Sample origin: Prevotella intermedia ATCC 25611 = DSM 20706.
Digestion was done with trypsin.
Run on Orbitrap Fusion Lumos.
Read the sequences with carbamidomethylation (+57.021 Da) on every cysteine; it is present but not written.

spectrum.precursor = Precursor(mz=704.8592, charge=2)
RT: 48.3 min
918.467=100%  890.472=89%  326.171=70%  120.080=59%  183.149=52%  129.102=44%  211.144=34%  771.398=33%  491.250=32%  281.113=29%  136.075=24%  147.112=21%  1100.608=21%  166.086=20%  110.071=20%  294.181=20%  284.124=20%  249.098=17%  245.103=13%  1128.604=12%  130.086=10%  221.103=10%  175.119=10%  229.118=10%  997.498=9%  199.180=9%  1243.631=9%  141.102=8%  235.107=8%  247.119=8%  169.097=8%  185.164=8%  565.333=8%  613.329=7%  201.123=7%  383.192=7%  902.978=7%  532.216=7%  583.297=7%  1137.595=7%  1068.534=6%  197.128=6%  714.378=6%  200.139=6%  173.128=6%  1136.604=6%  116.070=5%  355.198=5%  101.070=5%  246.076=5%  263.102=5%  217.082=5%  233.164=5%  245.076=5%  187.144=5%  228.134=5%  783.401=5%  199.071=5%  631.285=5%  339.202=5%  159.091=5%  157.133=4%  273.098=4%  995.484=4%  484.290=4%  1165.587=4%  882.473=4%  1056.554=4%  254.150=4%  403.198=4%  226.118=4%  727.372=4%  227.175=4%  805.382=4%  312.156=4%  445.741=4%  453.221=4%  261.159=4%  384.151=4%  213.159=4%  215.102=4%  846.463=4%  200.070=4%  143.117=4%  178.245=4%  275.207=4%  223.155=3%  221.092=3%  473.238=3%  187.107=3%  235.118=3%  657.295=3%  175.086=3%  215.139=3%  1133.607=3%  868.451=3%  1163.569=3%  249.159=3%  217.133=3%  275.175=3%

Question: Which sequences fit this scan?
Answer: IVRDETGFPLDF
Assignment confidence: 99%
Lower-ranked matches: n/a

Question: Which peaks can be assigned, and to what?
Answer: y1 = 166.086, y2 = 281.113, y4 = 491.250, b2 = 213.159, b4 = 484.290, b5 = 613.329, b6 = 714.378, b7 = 771.398, b8 = 918.467, b10 = 1128.604, b11 = 1243.631, y2-H2O = 263.102, y4-H2O = 473.238, a2 = 185.164, a8 = 890.472, a10 = 1100.608, internal PLD = 326.171, internal TGFP = 403.198, imm(F) = 120.080

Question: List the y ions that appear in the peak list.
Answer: y1, y2 and y4.

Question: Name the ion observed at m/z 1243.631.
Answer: Assignment for m/z 1243.631: b11, i.e. the first 11 residues (IVRDETGFPLD), charge 1+.

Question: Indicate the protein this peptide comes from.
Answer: Formate acetyltransferase (pflB, A0A2G8I7X0), residues 538 to 549; number of other genes with the same peptide: 2.